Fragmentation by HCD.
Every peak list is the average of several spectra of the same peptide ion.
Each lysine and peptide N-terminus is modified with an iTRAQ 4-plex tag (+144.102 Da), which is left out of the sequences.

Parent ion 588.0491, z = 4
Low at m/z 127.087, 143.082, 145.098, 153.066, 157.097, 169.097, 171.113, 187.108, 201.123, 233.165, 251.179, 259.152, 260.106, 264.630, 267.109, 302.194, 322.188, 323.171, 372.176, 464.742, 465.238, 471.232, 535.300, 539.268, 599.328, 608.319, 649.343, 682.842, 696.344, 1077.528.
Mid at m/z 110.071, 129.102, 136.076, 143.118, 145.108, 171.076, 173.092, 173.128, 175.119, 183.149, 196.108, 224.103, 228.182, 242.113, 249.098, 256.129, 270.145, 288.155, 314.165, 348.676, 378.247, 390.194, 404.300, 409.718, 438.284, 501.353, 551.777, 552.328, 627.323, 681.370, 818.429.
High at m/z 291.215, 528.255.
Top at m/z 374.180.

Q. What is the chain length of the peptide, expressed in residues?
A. Residue count: 20.

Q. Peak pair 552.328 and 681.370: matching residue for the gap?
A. Gap 129.042: glutamate (E), residue mass 129.043.

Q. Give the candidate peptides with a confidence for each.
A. GGDPGVSTAVSSIMQHENFK
Confidence in the match: firm, 99%
Alternative assignments: none close

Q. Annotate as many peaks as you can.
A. 110.071 = imm(H) | 129.102 = int. GV-CO | 143.118 = int. AV-CO | 145.098 = int. TA-CO | 145.108 = intact tag | 157.097 = int. GV | 169.097 = int. VS-H2O | 171.113 = int. AV | 173.092 = int. TA | 173.128 = int. SI-CO | 187.108 = int. VS | 201.123 = int. SI | 249.098 = int. HE-H2O | 259.152 = b2 | 260.106 = int. MQ | 267.109 = int. HE | 270.145 = int. VST-H2O | 288.155 = int. VST | 291.215 = y1 | 374.180 = b3 | 409.718 = y5++ | 438.284 = y2 | 464.742 = y6-H2O++ | 465.238 = y6-NH3++ | 471.232 = b4 | 528.255 = b5 | 535.300 = y3-NH3 | 539.268 = y7++ | 552.328 = y3 | 599.328 = a6 | 627.323 = b6 | 681.370 = y4 | 682.842 = y10++ | 696.344 = b7-H2O | 818.429 = y5 | 1077.528 = y7

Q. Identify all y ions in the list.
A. y1, y2, y3, y4, y5, y7 and y10.

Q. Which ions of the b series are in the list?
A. b2, b3, b4, b5 and b6.

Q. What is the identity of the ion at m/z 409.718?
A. At m/z 409.718: y5++, corresponding to the last 5 residues (HENFK), charge 2+.